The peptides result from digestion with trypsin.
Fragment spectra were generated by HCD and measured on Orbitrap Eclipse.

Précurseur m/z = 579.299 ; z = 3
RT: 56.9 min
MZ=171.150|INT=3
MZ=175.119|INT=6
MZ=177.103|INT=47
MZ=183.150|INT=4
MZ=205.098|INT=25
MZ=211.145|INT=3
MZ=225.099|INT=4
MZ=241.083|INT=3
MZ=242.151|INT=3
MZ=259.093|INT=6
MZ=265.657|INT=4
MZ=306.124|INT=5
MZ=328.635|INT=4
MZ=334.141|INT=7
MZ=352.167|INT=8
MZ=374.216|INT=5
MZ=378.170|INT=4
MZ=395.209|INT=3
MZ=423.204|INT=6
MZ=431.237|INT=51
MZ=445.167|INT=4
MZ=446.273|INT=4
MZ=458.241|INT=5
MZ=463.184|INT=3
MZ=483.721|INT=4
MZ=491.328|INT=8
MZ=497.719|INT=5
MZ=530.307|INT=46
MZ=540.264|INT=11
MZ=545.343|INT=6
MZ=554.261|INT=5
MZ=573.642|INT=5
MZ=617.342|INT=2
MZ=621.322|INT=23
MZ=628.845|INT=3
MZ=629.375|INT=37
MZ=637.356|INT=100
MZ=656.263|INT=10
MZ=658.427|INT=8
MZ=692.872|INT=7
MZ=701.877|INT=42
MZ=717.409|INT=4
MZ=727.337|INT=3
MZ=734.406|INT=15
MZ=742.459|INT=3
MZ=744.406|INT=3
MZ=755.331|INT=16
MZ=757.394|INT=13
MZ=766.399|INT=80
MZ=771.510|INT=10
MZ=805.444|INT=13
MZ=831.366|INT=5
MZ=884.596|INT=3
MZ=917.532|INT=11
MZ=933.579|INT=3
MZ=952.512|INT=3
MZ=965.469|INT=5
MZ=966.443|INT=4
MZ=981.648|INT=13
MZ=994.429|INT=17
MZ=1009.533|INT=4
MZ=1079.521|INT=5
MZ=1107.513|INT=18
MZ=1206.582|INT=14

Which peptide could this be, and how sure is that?
GFEEPDRYIVVGAQR (0.99)

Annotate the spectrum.
175.119 y1 | 177.103 a2 | 205.098 b2 | 241.083 internal EE-H2O | 259.093 internal EE | 265.657 y5++ | 334.141 b3 | 374.216 y3 | 431.237 y4 | 463.184 b4 | 497.719 b8++ | 530.307 y5 | 554.261 b9++ | 628.845 y11-NH3++ | 629.375 y6 | 637.356 y11++ | 692.872 y12-H2O++ | 701.877 y12++ | 742.459 y7 | 744.406 internal PDRYIV | 757.394 y13-H2O++ | 766.399 y13++ | 831.366 b7 | 994.429 b8 | 1079.521 a9 | 1107.513 b9 | 1206.582 b10

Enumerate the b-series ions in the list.
b2, b3, b4, b7, b8, b9 and b10.

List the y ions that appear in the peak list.
y1, y3, y4, y5, y6, y7, y11, y12 and y13.

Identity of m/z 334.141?
m/z 334.141 is b3: the first 3 residues (GFE), charge 1+.

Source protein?
Transferrin receptor protein 1 (TFRC, Q07891), residues 392 to 406 (other genes whose proteins hold it: 3).